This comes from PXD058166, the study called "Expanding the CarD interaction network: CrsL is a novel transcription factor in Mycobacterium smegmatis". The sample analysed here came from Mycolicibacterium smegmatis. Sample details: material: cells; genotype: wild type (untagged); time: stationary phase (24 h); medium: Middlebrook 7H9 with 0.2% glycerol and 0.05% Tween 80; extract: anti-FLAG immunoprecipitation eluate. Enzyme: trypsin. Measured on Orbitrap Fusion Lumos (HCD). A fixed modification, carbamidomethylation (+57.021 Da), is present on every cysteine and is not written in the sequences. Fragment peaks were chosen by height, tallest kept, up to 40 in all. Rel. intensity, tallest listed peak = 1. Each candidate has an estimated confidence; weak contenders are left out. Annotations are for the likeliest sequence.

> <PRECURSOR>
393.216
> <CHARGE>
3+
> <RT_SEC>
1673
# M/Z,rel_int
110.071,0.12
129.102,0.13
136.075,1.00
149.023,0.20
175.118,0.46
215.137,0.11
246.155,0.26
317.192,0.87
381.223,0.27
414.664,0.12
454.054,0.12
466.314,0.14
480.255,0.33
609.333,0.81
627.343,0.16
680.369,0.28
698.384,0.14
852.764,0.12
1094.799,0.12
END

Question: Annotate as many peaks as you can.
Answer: 175.118 (y1); 246.155 (y2); 317.192 (y3); 480.255 (y4); 627.343 (b5); 698.384 (b6); 381.223 (b3-H2O); 609.333 (b5-H2O); 680.369 (b6-H2O); 215.137 (a2); 136.075 (imm Y)

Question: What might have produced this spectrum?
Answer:
1. ELRLDAYAAR - 99%

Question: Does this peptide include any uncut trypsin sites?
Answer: Yes, 1: after R3.

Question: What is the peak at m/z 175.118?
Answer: Peak at m/z 175.118, assigned y1: the last residue (R), charge 1+.

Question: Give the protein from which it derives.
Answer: Alpha/beta hydrolase (MSMEG_4450, A0R0N6), residues 48 to 57.